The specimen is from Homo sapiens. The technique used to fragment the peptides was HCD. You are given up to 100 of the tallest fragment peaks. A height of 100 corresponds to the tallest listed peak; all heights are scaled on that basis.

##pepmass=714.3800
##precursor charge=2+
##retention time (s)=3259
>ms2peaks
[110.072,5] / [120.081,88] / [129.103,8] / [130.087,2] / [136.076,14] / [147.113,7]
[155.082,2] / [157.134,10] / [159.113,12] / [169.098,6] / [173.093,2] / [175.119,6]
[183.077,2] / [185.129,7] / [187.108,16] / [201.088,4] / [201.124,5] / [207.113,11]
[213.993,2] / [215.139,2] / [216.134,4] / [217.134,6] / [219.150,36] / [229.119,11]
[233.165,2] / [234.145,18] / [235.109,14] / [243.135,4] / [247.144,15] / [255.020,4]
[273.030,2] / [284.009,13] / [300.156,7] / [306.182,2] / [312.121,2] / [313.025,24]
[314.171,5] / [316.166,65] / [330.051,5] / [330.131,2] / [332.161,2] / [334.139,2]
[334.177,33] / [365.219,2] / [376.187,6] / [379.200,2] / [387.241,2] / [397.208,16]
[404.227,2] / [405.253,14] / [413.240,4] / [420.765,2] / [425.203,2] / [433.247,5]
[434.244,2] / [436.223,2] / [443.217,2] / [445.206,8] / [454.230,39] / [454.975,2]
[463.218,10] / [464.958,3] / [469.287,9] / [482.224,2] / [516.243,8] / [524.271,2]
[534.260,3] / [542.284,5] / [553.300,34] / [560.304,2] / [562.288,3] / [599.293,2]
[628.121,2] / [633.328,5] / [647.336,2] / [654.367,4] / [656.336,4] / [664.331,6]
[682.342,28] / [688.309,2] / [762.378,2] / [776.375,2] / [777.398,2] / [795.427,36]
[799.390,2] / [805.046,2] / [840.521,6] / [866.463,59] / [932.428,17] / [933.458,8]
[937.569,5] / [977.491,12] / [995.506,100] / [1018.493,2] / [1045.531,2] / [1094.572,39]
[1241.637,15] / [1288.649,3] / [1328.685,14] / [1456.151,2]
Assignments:
120.081 Imm-F
129.103 y(1)-H2O
130.087 y(1)-NH3
136.076 Imm-Y
147.113 y(1)
157.134 AL-CO internal
159.113 a(2)
169.098 b(2)-H2O
173.093 EA-CO internal
183.077 EA-H2O internal
185.129 AL internal
187.108 b(2)
201.088 EA internal
201.124 VE-CO internal
207.113 SF-CO internal
215.139 LE-CO internal
216.134 y(2)-H2O
219.150 FV-CO internal
229.119 VE internal
234.145 y(2)
235.109 SF internal
243.135 LE internal
247.144 FV internal
300.156 VEA internal
306.182 a(3)
314.171 EAL internal
316.166 b(3)-H2O
334.177 b(3)
376.187 FVE internal
379.200 y(3)-H2O
397.208 y(3)
405.253 a(4)
413.240 VEAL internal
433.247 b(4)
436.223 y(4)-H2O
443.217 EALE internal
454.230 y(4)
463.218 SFVE internal
553.300 y(5)
562.288 b(5)
633.328 b(6)
664.331 y(6)-H2O
682.342 y(6)
795.427 y(7)
866.463 y(8)
977.491 y(9)-H2O
995.506 y(9)
1094.572 y(10)
1241.637 y(11)
1328.685 y(12)
Rank 1: VSFVEALEVGYSK
Match confidence: firm, 99%
Modified residues: none
Monoisotopic mass: 1426.7344 Da
Taxon: Homo sapiens
Measured neutral mass: 1426.745 Da